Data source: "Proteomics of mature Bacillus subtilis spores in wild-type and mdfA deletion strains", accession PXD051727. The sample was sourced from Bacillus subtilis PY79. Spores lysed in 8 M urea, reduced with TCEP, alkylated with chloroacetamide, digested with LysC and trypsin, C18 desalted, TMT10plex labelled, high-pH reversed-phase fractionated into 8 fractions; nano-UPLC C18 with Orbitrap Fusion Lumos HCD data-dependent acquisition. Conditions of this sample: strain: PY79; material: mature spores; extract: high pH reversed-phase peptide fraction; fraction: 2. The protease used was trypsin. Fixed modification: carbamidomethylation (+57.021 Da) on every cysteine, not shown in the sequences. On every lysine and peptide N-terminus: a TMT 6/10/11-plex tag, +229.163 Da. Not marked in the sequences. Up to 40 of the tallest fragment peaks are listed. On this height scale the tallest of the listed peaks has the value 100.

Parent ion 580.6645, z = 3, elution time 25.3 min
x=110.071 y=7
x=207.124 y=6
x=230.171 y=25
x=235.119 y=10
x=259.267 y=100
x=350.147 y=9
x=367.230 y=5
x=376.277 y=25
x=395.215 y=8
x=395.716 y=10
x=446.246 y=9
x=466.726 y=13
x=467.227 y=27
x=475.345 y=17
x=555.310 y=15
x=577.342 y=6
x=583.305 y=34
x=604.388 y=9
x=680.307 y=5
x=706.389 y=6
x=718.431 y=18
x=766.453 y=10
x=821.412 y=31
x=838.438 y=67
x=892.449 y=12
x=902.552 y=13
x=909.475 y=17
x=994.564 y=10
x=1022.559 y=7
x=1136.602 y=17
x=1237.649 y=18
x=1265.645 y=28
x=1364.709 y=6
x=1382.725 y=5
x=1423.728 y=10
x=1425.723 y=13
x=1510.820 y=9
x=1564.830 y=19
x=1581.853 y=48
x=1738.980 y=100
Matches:
- HAREDAINEVK, probability 99%
Modified residues: only the fixed ones
Intensity explained: 43%
Cleavages seen: 7 of 10
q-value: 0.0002
Observed mass: 1738.972 Da
Order not fixed by the main ion series: A2-D5
Peak labels: 110.07 = Imm-H | 230.17 = tag ion | 367.23 = b1 | 376.28 = y1 | 475.35 = y2 | 577.34 = b3-NH3 | 604.39 = y3 | 706.39 = b4-NH3 | 718.43 = y4 | 821.41 = b5-NH3 | 838.44 = b5 | 892.45 = b6-NH3 | 902.55 = y6 | 909.48 = b6 | 994.56 = a7 | 1022.56 = b7 | 1136.60 = b8 | 1237.65 = a9 | 1265.65 = b9 | 1364.71 = b10